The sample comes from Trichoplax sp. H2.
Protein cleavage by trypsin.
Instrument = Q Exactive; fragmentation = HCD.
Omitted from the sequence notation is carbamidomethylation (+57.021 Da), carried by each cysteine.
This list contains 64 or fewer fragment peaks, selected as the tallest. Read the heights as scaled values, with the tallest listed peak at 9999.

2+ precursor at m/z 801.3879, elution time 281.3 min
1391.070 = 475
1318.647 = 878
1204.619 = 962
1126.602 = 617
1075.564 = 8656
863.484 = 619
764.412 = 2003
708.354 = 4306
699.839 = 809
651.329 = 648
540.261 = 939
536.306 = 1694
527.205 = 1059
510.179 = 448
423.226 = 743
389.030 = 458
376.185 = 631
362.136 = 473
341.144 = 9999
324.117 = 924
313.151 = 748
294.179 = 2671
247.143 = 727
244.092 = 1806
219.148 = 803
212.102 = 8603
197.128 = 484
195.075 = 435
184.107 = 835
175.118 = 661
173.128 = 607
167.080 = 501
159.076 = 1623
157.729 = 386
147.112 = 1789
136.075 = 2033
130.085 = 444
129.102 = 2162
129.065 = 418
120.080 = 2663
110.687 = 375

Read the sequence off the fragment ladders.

Neutral precursor mass: 1600.761 Da, from m/z 801.3879 at charge 2+.

Beginning at water plus a proton (19.018), read the y ions from the C-terminus:
y1 147.112: +128.094 = K
y2 294.179: +147.067 = F
y3 423.226: +129.047 = E
y4 536.306: +113.080 = L/I
y5 651.329: +115.023 = D
y6 764.412: +113.083 = L/I
y7 863.484: +99.072 = V
y9 1075.564: +212.080 = a gap that could be D + P
y10 1204.619: +129.055 = E
y11 1318.647: +114.028 = N
MH+ exceeds the last y ion by 283.12, corresponding to a gap that could be P + W

Together the steps give [gap 283.12]NE[gap 212.080]VLDLEFK, with each open stretch written as its mass. Each L may be isoleucine.

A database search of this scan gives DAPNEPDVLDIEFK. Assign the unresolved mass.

283.12 Da is DAP, whose residues add up to 283.117.
212.080 Da is PD, whose residues add up to 212.080.
Peptide mass: 1600.762 Da (calculated).

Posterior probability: 0.99
Interpreted peaks: 120.080 imm. F; 129.102 y1-H2O; 130.085 y1-NH3; 147.112 y1; 159.076 a2; 184.107 PN-CO internal; 212.102 PN internal; 244.092 NE internal; 294.179 y2; 341.144 PNE internal; 423.226 y3; 510.179 b5-NH3; 527.205 b5; 536.306 y4; 540.261 PDVLD internal; 651.329 y5; 699.839 y12-NH3++; 708.354 y12++; 764.412 y6; 863.484 y7; 1075.564 y9; 1204.619 y10; 1318.647 y11